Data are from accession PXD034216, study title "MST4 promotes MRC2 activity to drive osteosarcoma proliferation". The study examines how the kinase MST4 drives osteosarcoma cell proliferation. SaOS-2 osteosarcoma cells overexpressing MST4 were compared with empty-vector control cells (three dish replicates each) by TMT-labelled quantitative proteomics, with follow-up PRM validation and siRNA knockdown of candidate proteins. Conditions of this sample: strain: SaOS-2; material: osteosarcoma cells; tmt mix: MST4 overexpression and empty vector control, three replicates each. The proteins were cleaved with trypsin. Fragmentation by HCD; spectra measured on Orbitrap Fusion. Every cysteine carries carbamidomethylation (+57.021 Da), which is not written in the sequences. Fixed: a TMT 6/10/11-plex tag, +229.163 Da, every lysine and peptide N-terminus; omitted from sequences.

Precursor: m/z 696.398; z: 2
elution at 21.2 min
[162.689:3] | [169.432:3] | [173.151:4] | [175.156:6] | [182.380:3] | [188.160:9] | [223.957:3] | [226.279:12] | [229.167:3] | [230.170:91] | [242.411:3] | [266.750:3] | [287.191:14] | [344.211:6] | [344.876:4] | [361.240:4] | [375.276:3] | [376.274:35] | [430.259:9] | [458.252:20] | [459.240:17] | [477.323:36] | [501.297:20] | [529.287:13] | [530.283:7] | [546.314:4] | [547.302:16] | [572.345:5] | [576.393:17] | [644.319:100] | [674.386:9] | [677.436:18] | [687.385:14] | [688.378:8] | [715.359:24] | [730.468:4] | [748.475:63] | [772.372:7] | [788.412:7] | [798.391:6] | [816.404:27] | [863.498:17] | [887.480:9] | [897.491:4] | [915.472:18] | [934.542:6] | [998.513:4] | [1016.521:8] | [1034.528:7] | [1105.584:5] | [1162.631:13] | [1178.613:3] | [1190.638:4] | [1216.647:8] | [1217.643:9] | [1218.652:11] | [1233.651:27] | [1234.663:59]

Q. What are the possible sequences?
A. GGNAN(deam)ATVTK
How sure: 0.99

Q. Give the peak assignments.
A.
mz,ion
644.319,b5
230.170,intact tag
748.475,y5
477.323,y2
376.274,y1
816.404,b7
715.359,b6
458.252,b3
501.297,a4
677.436,y4
915.472,b8
576.393,y3
863.498,y6
687.385,p-H2O++
287.191,b1
529.287,b4
887.480,a8
430.259,a3
1016.521,b9
788.412,a7
344.211,b2
798.391,b7-H2O
934.542,y7
998.513,b9-H2O
730.468,y5-H2O

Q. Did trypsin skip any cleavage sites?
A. None were missed.

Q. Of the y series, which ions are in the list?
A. y1, y2, y3, y4, y5, y6 and y7.

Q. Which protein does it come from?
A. Ribosome production factor 2 homolog (RPF2, Q9H7B2), residues 38 to 47.